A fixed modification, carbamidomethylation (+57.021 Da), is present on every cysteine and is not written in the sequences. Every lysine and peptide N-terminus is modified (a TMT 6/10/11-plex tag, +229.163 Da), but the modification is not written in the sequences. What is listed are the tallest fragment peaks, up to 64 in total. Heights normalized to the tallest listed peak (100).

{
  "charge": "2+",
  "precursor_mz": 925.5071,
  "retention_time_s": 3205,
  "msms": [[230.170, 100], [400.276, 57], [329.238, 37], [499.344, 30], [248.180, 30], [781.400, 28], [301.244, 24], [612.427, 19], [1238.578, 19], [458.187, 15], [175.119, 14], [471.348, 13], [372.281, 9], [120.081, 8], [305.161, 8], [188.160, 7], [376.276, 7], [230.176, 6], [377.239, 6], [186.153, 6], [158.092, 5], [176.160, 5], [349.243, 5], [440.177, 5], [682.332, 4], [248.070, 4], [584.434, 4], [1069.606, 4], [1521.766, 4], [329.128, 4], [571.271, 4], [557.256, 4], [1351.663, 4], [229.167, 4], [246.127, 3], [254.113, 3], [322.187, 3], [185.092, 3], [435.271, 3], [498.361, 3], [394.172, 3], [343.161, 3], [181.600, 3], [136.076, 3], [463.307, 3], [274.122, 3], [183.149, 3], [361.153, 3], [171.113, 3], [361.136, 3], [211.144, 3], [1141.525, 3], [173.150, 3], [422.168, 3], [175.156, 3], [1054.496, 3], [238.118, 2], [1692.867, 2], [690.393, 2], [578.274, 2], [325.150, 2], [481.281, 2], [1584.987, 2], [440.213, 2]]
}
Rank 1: VAVLPSSADVSCLFR
Est. probability: 0.99
Modified residues: only the fixed ones
Formula: C79[13C]4H137N20[15N]O24S
Error: +1.4 ppm
Share of listed intensity explained: 78%
Protein match: WW and C2 domain containing 2 (Wwc2, D4AEJ5)
Precursor neutral mass: 1849.000 Da
Order not shown by the fragments: S7-D9, S11-C12
Assigned peaks: 230.17 is intact tag; 400.28 is b2; 329.24 is b1; 499.34 is b3; 781.40 is y6; 301.24 is a1; 612.43 is b4; 1238.58 is y11; 458.19 is internal PSSAD; 175.12 is y1; 471.35 is a3; 372.28 is a2; 120.08 is imm. F; 305.16 is y2-NH3; 158.09 is y1-NH3; 682.33 is y5; 248.07 is internal SC; 584.43 is a4; 1069.61 is b9; 1521.77 is y14; 571.27 is y10++; 557.26 is internal PSSADV; 1351.66 is y12; 246.13 is internal CL-CO; 322.19 is y2; 185.09 is internal PS; 435.27 is y3; 343.16 is internal PSSA; 274.12 is internal CL; 183.15 is internal LP-CO; 361.15 is internal SCL; 171.11 is internal AV; 361.14 is internal SSAD; 211.14 is internal LP; 1141.53 is y10; 1054.50 is y9; 578.27 is y4-NH3

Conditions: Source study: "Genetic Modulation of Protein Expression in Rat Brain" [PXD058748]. The material is from Rattus norvegicus. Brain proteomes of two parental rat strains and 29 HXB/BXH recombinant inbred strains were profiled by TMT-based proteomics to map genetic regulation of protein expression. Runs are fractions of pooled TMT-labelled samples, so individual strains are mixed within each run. Sample conditions: material: whole brain. Digestion enzyme: trypsin. Instrument = Orbitrap Fusion; fragmentation = HCD.